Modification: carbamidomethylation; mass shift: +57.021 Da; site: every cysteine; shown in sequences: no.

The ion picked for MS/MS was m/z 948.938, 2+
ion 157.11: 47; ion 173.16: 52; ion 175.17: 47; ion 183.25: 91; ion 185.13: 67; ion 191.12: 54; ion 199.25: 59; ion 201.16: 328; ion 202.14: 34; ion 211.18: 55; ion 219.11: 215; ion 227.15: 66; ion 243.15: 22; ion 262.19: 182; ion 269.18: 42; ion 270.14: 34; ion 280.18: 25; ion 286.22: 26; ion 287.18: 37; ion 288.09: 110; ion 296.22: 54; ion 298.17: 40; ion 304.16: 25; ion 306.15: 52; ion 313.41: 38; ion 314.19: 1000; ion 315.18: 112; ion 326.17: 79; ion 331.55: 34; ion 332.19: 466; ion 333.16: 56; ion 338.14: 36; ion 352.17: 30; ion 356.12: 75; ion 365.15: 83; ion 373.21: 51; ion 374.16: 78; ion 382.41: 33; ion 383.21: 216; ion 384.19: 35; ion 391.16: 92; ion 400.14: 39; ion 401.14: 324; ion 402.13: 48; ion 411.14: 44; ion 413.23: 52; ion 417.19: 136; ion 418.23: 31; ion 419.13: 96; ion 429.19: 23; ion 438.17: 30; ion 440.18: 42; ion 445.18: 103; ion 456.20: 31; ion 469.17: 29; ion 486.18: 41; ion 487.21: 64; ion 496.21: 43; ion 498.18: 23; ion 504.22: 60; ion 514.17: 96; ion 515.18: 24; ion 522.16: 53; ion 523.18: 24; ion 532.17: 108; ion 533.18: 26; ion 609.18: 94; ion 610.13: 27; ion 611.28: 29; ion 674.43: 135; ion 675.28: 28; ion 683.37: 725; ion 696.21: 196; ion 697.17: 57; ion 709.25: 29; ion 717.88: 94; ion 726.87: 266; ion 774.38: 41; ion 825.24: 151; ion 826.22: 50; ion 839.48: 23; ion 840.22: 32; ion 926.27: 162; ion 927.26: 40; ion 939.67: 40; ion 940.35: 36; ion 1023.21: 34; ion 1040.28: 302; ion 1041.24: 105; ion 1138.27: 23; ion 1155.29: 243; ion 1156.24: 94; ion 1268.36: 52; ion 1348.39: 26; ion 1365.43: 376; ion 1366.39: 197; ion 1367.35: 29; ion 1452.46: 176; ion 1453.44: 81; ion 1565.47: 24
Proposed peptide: MSLLSPLDNTESSMESR (99%)
PTMs: none
Elemental formula: C76H129N21O31S2
Theoretical neutral mass: 1895.8605 Da
Taxon: Drosophila melanogaster
Residues whose order the peaks leave open: M1-S2
Assignments: 157.11 y1-H2O+, 175.17 y1+, 191.12 a2+, 201.16 b2-H2O+, 219.11 b2+, 262.19 y2+, 304.16 a3+, 314.19 b3-H2O+, 332.19 b3+, 374.16 y3-NH3+, 391.16 y3+, 417.19 a4+, 445.18 b4+, 514.17 b5-H2O+, 515.18 b5-H2O+ isotope, 522.16 y4+, 523.18 y4+ isotope, 532.17 b5+, 533.18 b5+ isotope, 609.18 y5+, 610.13 y5+ isotope, 611.28 b6-H2O+, 674.43 y12-H2O++, 683.37 y12++, 696.21 y6+, 697.17 y6+ isotope, 717.88 y13-H2O++, 726.87 y13++, 825.24 y7+, 826.22 y7+ isotope, 839.48 b8-H2O+, 926.27 y8+, 927.26 y8+ isotope, 1023.21 y9-NH3+, 1040.28 y9+, 1041.24 y9+ isotope, 1138.27 y10-NH3+, 1155.29 y10+, 1156.24 y10+ isotope, 1268.36 y11+, 1348.39 y12-NH3+, 1365.43 y12+, 1366.39 y12+ isotope, 1452.46 y13+, 1453.44 y13+ isotope, 1565.47 y14+

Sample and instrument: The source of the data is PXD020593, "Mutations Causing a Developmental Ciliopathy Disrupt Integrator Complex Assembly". The study covers Drosophila melanogaster and Homo sapiens. Conditions of this sample: strain: S2. Protease for the digest: trypsin. Acquisition instrument: Orbitrap Fusion. Expect fragment mass errors of up to 0.5 m/z.